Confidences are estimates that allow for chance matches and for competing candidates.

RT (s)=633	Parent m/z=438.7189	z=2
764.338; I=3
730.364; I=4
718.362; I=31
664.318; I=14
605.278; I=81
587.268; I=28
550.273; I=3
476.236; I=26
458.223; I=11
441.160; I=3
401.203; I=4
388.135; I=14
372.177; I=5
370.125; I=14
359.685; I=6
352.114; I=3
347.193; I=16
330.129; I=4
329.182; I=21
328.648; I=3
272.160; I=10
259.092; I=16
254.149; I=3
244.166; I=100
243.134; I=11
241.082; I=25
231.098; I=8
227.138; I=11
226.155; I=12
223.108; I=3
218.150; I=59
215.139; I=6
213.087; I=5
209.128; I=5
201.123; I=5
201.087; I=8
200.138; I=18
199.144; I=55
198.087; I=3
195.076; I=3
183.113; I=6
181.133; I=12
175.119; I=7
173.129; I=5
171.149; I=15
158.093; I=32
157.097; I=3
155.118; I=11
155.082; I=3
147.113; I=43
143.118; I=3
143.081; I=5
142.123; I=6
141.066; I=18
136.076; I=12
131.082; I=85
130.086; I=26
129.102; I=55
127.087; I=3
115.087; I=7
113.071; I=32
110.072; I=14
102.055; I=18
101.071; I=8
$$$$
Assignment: [Carbamidomethyl]-TLEEEAK
Chance of being right: 90%
PTMs: carbamidomethylation on the N-terminus
Formula: C36H61N9O16
Intensity explained: 70%
Protein match: Myosin-9 (PAL_GLEAN10015410, L5KG11)
Residues: 1196-1202
Protein's organism: Pteropus alecto
Residues the ladder does not order: none
Peaks accounted for: y_1+ = 147.11, y_2+ = 218.15, y_3+ = 347.19, y_4+ = 476.24, y_5+ = 605.28, y_6+ = 718.36, y_6++ = 359.69, b_2+ = 272.16, b_3+ = 401.20, y_1-H2O+ = 129.10, y_1-NH3+ = 130.09, y_2-H2O+ = 200.14, y_2-NH3+ = 201.12, y_3-H2O+ = 329.18, y_4-H2O+ = 458.22, y_5-H2O+ = 587.27, b_2-H2O+ = 254.15, a_1+ = 131.08, a_2+ = 244.17, int. EA = 201.09, int. LE-CO = 215.14, int. EE-CO = 231.10, int. EE-H2O = 241.08, int. LE = 243.13, int. EE = 259.09, int. EEA = 330.13, int. EEE-H2O = 370.13, int. LEE = 372.18, int. EEE = 388.14, immonium E = 102.06

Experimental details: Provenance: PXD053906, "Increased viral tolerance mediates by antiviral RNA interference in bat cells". Taxonomy: Pteropus alecto. Recorded for this sample: strain: PaKi (bat kidney cell line); material: cell lysate immunoprecipitate; treatment: Sindbis virus (SINV-GFP) infection; dose: MOI 0.5; time: 24 h post infection; extract: J2 anti-dsRNA antibody pull-down. The peptides result from digestion with trypsin. Peptides were fragmented with HCD and the spectra were recorded on Q Exactive HF.